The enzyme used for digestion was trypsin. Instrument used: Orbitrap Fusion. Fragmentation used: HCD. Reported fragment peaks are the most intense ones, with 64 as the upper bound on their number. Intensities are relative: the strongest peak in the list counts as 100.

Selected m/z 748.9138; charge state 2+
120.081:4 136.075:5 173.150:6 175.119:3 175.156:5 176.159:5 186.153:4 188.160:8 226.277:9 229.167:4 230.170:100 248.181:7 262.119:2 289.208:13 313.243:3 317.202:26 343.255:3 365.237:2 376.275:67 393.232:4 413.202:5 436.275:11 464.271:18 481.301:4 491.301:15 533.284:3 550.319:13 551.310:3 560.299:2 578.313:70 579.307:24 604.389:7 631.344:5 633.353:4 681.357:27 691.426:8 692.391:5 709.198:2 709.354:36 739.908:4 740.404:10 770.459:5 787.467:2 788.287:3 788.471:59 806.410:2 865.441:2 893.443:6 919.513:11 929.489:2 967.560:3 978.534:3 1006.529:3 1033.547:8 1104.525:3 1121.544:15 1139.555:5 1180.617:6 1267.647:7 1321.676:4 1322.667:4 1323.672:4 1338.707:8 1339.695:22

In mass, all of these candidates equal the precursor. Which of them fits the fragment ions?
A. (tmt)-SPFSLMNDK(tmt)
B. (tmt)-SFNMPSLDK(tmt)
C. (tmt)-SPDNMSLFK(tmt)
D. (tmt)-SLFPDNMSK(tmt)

Answer: B, (tmt)-SFNMPSLDK(tmt). Ion types: b and y; matched: 6 for A, 16 for B, 4 for C and 4 for D.

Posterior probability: 99%
Marked peaks:
mz,ion
230.170,cleaved tag
578.313,b3
376.275,y1
788.471,y5
709.354,b4
681.357,a4
317.202,b1
464.271,b2
1121.544,b8
491.301,y2
289.208,a1
550.319,a3
919.513,y6
436.275,a2
740.404,prec-17^2
691.426,y4
1033.547,y7
604.389,y3
893.443,b6
1180.617,y8
770.459,y5-18
413.202,internal-PSLD
120.081,immonium F
739.908,prec-18^2
978.534,a7
1104.525,b8-17
1006.529,b7
865.441,a6
262.119,internal-FN
560.299,b3-18
806.410,b5